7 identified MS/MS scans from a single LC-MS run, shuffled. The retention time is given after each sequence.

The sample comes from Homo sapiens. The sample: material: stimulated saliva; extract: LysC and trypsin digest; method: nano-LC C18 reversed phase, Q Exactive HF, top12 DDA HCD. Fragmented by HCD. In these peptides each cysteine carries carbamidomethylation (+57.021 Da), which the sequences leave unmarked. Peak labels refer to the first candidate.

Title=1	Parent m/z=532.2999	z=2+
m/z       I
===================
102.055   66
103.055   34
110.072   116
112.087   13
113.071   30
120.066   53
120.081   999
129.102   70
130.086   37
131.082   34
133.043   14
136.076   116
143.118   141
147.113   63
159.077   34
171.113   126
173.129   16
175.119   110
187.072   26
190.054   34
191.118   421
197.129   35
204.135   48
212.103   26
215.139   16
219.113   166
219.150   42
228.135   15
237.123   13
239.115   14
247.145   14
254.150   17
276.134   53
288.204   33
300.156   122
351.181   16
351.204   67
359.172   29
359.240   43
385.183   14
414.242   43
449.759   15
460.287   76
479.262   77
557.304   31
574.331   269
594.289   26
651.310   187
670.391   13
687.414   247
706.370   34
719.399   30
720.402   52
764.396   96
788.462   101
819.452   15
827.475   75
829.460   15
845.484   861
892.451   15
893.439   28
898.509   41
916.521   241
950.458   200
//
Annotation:
m/z 120.08: imm(F)
m/z 845.48: y8+
m/z 191.12: a2+
m/z 574.33: y5+
m/z 687.41: y6+
m/z 916.52: y9+
m/z 219.11: b2+
m/z 175.12: y1+
m/z 788.46: y7+
m/z 460.29: y4+
m/z 827.48: y8-H2O+
m/z 276.13: b3+
m/z 414.24: y8-H2O++
m/z 359.24: y3+
m/z 898.51: y9-H2O+
m/z 197.13: int. TL-H2O
m/z 159.08: int. GT
m/z 131.08: int. GT-CO
m/z 288.20: y2+
m/z 557.30: y5-NH3+
m/z 359.17: b4-H2O+
m/z 215.14: int. TL
m/z 228.14: int. LN
m/z 449.76: y9-H2O++
m/z 670.39: y6-NH3+
m/z 112.09: imm(R-NH3)
Likeliest peptide: FAGTLNTALR, probability 99%
Elution time: 86.2 minutes

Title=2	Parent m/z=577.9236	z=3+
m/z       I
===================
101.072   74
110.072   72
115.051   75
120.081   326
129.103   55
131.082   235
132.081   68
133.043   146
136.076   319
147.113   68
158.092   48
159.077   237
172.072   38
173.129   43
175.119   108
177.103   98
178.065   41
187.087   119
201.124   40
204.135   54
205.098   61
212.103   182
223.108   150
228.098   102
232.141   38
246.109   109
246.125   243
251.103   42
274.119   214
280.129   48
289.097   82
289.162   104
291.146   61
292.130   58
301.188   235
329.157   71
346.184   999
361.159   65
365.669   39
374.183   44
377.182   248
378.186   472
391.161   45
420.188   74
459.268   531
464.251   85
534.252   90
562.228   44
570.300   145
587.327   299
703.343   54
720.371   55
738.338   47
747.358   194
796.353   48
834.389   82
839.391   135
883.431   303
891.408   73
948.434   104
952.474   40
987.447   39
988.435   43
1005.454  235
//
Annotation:
m/z 346.18: y4+
m/z 459.27: y5+
m/z 120.08: imm(F)
m/z 136.08: imm(Y)
m/z 587.33: y6+
m/z 159.08: b2+
m/z 131.08: a2+
m/z 1005.45: y11+
m/z 747.36: y7+
m/z 223.11: int. SY-CO
m/z 133.04: imm(C(cam))
m/z 570.30: y6-NH3+
m/z 246.11: b3+
m/z 175.12: y1+
m/z 289.16: y3+
m/z 948.43: y10+
m/z 228.10: b3-H2O+
m/z 177.10: int. GF-CO
m/z 834.39: y8+
m/z 289.10: int. CQ
m/z 115.05: int. GG
m/z 101.07: imm(Q)
m/z 891.41: y9+
m/z 329.16: y4-NH3+
m/z 205.10: int. GF
m/z 158.09: y1-NH3+
m/z 391.16: b4-H2O+
m/z 374.18: y7++
m/z 562.23: b7-H2O+
m/z 988.44: y11-NH3+
m/z 251.10: int. SY
m/z 987.45: y11-H2O+
m/z 365.67: y7-NH3++
m/z 172.07: int. GGG
m/z 232.14: y2+
Likeliest peptide: SASYGGGFGGGSCQLGGGR, probability 99%
Elution time: 72.9 minutes

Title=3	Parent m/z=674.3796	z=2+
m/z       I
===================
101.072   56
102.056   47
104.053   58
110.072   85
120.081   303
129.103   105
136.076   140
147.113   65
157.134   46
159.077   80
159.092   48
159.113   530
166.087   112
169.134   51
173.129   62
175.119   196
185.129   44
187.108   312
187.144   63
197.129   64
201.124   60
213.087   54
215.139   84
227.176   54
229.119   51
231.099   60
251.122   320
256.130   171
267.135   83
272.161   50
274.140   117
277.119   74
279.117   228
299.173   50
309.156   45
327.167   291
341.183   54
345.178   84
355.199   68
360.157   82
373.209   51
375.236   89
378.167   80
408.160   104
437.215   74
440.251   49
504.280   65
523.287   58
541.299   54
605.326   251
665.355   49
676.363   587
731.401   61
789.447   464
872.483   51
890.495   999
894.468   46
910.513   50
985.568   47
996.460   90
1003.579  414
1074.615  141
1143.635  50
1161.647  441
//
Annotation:
m/z 890.50: y8+
m/z 676.36: y6+
m/z 159.11: a2+
m/z 789.45: y7+
m/z 1161.65: y11+
m/z 1003.58: y9+
m/z 187.11: b2+
m/z 327.17: b4-H2O+
m/z 605.33: y5+
m/z 175.12: y1+
m/z 256.13: b3-H2O+
m/z 1074.62: y10+
m/z 274.14: b3+
m/z 375.24: y3+
m/z 215.14: int. LT
m/z 345.18: b4+
m/z 159.08: int. SA
m/z 504.28: y4+
m/z 197.13: int. LT-H2O
m/z 187.14: int. LT-CO
m/z 173.13: int. TV-CO
m/z 201.12: int. TV
m/z 231.10: int. TE
m/z 213.09: int. TE-H2O
m/z 541.30: b6-H2O+
m/z 872.48: y8-H2O+
m/z 373.21: int. SALT
m/z 1143.64: y11-H2O+
m/z 272.16: int. SAL
m/z 440.25: b5-H2O+
m/z 102.06: imm(E)
m/z 985.57: y9-H2O+
m/z 157.13: int. AL-CO
m/z 185.13: int. AL
Likeliest peptide: SVSALTLATETVR, probability 99%
Elution time: 116.6 minutes

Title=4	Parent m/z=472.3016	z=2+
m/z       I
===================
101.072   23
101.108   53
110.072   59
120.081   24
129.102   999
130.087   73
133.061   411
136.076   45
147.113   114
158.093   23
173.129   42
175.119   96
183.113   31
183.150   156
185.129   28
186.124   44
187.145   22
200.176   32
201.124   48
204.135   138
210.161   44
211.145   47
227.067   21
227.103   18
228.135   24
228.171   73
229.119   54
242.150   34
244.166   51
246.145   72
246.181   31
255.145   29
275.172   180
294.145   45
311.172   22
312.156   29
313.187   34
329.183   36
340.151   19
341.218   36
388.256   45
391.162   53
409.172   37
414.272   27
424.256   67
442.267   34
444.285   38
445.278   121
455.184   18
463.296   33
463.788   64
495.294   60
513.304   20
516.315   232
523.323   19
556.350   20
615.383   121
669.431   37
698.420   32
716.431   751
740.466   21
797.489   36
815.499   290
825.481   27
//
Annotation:
m/z 129.10: y1-H2O+
m/z 716.43: y8+
m/z 815.50: y9+
m/z 516.32: y6+
m/z 275.17: y3+
m/z 204.14: y2+
m/z 615.38: y7+
m/z 445.28: y5+
m/z 147.11: y1+
m/z 228.17: b2+
m/z 130.09: y1-NH3+
m/z 463.79: prec-NH3++
m/z 101.11: a1+
m/z 201.12: int. VT
m/z 211.15: b2-NH3+
m/z 388.26: y4+
m/z 210.16: b2-H2O+
m/z 186.12: y2-H2O+
m/z 173.13: int. VT-CO
m/z 669.43: b7+
m/z 797.49: b9+
m/z 341.22: int. VAGL
m/z 329.18: int. TVAG
m/z 313.19: int. AGLA
m/z 242.15: int. AGL
m/z 463.30: prec-H2O++
m/z 200.18: a2+
m/z 698.42: y8-H2O+
m/z 183.11: int. VT-H2O
m/z 185.13: int. LA
m/z 228.14: int. VAG
m/z 740.47: b8+
m/z 556.35: b6+
Likeliest peptide: KVTVAGLAGK, probability 99%
Elution time: 48.4 minutes

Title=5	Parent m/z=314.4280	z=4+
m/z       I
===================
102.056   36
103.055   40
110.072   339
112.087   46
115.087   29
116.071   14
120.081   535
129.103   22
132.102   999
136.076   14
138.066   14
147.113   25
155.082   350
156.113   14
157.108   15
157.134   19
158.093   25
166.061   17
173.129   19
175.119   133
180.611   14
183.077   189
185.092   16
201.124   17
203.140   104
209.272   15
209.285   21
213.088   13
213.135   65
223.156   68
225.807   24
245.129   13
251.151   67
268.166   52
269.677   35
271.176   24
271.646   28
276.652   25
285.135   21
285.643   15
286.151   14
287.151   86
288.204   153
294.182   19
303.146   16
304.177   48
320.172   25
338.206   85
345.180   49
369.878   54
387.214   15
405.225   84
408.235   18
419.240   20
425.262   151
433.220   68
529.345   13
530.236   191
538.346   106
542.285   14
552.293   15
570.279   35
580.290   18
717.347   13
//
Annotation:
m/z 120.08: imm(F)
m/z 110.07: imm(H)
m/z 288.20: y2+
m/z 425.26: y3+
m/z 175.12: y1+
m/z 538.35: y4+
m/z 287.15: b2-NH3+
m/z 338.21: y5++
m/z 405.23: a3+
m/z 433.22: b3+
m/z 223.16: int. HL-CO
m/z 251.15: int. HL
m/z 213.14: y3++
m/z 369.88: y8+++
m/z 304.18: b2+
m/z 112.09: imm(R-NH3)
m/z 102.06: imm(E)
m/z 269.68: y4++
m/z 570.28: int. REFH
m/z 158.09: y1-NH3+
m/z 225.81: y5+++
m/z 271.18: y2-NH3+
m/z 285.14: int. FH
m/z 408.24: y3-NH3+
m/z 580.29: b4+
m/z 157.11: y1-H2O+
m/z 552.29: a4+
m/z 286.15: int. RE
m/z 717.35: b5+
Likeliest peptide: FREFHLHLR, probability 99%
Elution time: 70.5 minutes

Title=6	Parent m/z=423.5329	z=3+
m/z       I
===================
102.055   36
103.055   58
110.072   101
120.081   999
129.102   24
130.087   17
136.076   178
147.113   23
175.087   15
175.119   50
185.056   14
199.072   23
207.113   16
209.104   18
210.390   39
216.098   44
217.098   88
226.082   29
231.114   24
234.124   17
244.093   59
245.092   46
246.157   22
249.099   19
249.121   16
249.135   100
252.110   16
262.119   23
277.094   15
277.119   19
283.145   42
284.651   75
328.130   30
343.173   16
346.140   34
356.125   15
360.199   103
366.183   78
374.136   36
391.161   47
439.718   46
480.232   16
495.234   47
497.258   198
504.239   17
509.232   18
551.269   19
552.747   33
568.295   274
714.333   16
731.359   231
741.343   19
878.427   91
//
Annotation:
m/z 120.08: imm(F)
m/z 568.30: y5+
m/z 731.36: y6+
m/z 497.26: y4+
m/z 136.08: imm(Y)
m/z 360.20: y3+
m/z 110.07: imm(H)
m/z 249.14: y4++
m/z 878.43: y7+
m/z 366.18: y6++
m/z 284.65: y5++
m/z 244.09: int. NE
m/z 175.12: y1+
m/z 391.16: b3+
m/z 495.23: y8-H2O++
m/z 245.09: b2-NH3+
m/z 439.72: y7++
m/z 216.10: int. NE-CO
m/z 374.14: b3-NH3+
m/z 102.06: imm(E)
m/z 552.75: y9-NH3++
m/z 226.08: int. NE-H2O
m/z 262.12: b2+
m/z 246.16: y2+
m/z 277.12: int. EF
m/z 551.27: y5-NH3+
m/z 209.10: int. AH
m/z 504.24: y8++
m/z 234.12: a2+
m/z 252.11: int. HN
m/z 714.33: y6-NH3+
m/z 249.12: int. EF-CO
m/z 480.23: y4-NH3+
m/z 343.17: y3-NH3+
Likeliest peptide: FNEFYAHNAR, probability 99%
Elution time: 54.0 minutes

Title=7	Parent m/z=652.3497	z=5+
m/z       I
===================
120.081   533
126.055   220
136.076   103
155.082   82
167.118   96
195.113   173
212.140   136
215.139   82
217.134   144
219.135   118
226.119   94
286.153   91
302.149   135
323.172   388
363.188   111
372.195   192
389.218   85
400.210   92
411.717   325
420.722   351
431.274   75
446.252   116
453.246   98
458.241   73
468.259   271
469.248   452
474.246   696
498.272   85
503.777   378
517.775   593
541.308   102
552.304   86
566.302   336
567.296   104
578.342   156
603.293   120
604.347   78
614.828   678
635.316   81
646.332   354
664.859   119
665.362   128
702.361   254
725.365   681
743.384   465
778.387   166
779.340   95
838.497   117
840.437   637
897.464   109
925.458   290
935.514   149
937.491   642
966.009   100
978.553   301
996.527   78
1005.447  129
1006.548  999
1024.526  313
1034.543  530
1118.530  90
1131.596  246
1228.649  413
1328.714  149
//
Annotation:
m/z 1006.55: b10+
m/z 474.25: b4+
m/z 614.83: y12++
m/z 937.49: y9+
m/z 840.44: y8+
m/z 517.78: y10++
m/z 120.08: imm(F)
m/z 1034.54: y10+
m/z 743.38: y7+
m/z 469.25: y9++
m/z 1228.65: y12+
m/z 323.17: int. PPQ
m/z 503.78: b10++
m/z 646.33: y6+
m/z 420.72: y8++
m/z 566.30: y11++
m/z 411.72: b8++
m/z 978.55: a10+
m/z 468.26: b9++
m/z 1131.60: y11+
m/z 372.20: y7++
m/z 195.11: int. PP
m/z 1328.71: b13+
m/z 935.51: b9+
m/z 302.15: int. PFG
m/z 665.36: b13++ 13C
m/z 603.29: int. PFGPGF
m/z 664.86: b13++
m/z 446.25: a4+
m/z 363.19: b7++
m/z 567.30: int. PPQPF
m/z 136.08: imm(Y)
m/z 966.01: b19++
m/z 167.12: int. PP-CO
m/z 226.12: int. PQ
m/z 286.15: b5++
m/z 552.30: b11++
m/z 389.22: int. PPPP
m/z 498.27: int. PGFVP
m/z 155.08: int. GP
m/z 604.35: int. PLAPPQ
Likeliest peptide: RGPYPPGPLAPPQPFGPGFVPPPPPPPYGPGR, probability 99%
Elution time: 135.8 minutes